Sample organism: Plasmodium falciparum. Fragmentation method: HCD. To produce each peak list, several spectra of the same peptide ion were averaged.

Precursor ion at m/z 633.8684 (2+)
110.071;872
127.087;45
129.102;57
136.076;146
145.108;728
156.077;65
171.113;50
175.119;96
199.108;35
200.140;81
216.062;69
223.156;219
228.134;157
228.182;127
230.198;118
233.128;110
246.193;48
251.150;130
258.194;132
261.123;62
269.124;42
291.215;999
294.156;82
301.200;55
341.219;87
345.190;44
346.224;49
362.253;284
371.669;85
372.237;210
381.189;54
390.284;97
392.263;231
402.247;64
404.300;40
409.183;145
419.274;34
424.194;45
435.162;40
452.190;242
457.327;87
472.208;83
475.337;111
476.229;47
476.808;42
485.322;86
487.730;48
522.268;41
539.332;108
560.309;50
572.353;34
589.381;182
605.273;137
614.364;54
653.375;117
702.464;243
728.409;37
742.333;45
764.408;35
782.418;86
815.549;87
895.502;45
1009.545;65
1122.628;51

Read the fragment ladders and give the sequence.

At charge 2+, a precursor m/z of 633.8684 gives a neutral mass of 1265.722 Da.

In the y series, reading runs from the C-terminus and begins at water plus a proton (19.018):
y1 291.215: +272.197 = K(+144.10)
y2 392.263: +101.048 = T
y3 539.332: +147.069 = F
y4 653.375: +114.043 = N
y5 782.418: +129.043 = E
y6 895.502: +113.084 = L/I
y7 1009.545: +114.043 = N
Subtract the last y ion from the whole peptide (MH+): 257.18 = L/I with the terminal +144.10

Beginning at a proton (1.007), read the b ions from the N-terminus:
b1 258.194: +257.187 = L/I with the terminal +144.10
b2 372.237: +114.043 = N
b3 485.322: +113.085 = L/I
b4 614.364: +129.042 = E
b5 728.409: +114.045 = N
From the last b ion up to MH+ less water: 520.31 = an unread stretch

Peptide matched to the spectrum: [+144.1021]-INIENFTK[+144.1021], computed mass 1265.722 Da. These steps cannot tell L from I.

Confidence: very high
Peak annotations:
mz,ion
145.108,intact tag
230.198,a1
258.194,b1
291.215,y1
372.237,b2
392.263,y2
457.327,a3
485.322,b3
539.332,y3
614.364,b4
653.375,y4
728.409,b5
764.408,y5-H2O
782.418,y5
895.502,y6
1009.545,y7